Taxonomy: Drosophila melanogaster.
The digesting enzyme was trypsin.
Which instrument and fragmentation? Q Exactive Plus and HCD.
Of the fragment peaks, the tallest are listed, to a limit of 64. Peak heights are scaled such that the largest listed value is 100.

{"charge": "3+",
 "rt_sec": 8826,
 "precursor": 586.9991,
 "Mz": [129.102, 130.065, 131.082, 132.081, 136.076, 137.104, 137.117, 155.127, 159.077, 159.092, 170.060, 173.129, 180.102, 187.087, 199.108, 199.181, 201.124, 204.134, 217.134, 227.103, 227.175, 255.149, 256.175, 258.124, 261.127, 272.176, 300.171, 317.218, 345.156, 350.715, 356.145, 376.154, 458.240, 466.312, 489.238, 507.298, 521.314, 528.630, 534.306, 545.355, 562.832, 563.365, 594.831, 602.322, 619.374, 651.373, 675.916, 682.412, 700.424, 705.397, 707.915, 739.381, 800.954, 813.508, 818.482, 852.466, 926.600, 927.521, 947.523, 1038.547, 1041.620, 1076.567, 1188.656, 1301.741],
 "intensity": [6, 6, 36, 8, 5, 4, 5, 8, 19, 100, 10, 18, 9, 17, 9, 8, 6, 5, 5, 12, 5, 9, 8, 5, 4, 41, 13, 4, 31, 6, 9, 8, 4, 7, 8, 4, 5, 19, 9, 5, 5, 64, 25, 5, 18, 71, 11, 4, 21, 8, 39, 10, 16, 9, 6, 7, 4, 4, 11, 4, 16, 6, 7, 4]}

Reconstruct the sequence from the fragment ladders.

In neutral form, the 3+ precursor at m/z 586.9991 has a mass of 1757.975 Da.

The y ladder begins at 19.018 (water plus a proton) and is read from the C-terminus:
y1 155.127: +136.109 = K(+8.01)
y2 256.175: +101.048 = T
y4 466.312: +210.137 = possibly L/I + P
y5 563.365: +97.053 = P
y6 700.424: +137.059 = H
y7 813.508: +113.084 = L/I
y8 926.600: +113.092 = L/I
y9 1041.620: +115.020 = D
y10 1188.656: +147.036 = M(+15.99)
y11 1301.741: +113.085 = L/I
Step from the last y ion to MH+: 457.24 = residues not identified by this step

b-ion series, N-terminus onward, starting at 1.007 (a proton):
b2 159.077: +158.070 = possibly A + S, or G + T
b3 345.156: +186.079 = W
b4 458.240: +113.084 = L/I

Combined: [158.070 Da]WLLM[+15.9949]DLLHP[210.137 Da]TK[+8.0142]. These steps give only the mass of each gap. Leu and Ile weigh the same, so both are written L.

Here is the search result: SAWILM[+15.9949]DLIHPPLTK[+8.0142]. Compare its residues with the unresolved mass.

- SA: calculated 158.069, observed 158.070
- PL: calculated 210.137, observed 210.137
Its calculated mass is 1757.963 Da, and the precursor gives 1757.975.

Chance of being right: 99%
Ions assigned: 155.127: y1, 256.175: y2, 466.312: y4, 563.365: y5, 700.424: y6, 350.715: y6^2+, 813.508: y7, 926.600: y8, 1041.620: y9, 521.314: y9^2+, 1188.656: y10, 594.831: y10^2+, 1301.741: y11, 651.373: y11^2+, 707.915: y12^2+, 800.954: y13^2+, 534.306: y13^3+, 159.077: b2, 345.156: b3, 458.240: b4, 137.117: y1-H2O, 545.355: y5-H2O, 682.412: y6-H2O, 562.832: y10-CH4SO^2+, 619.374: y11-CH4SO^2+, 675.916: y12-CH4SO^2+, 131.082: a2, 199.181: IL-CO internal, 227.175: IL internal, 258.124: AW internal, 261.127: LM[+15.9949] internal, 272.176: WI-CO internal, 300.171: WI internal, 376.154: LM[+15.9949]D internal, 489.238: ILM[+15.9949]D internal, 159.092: imm(W)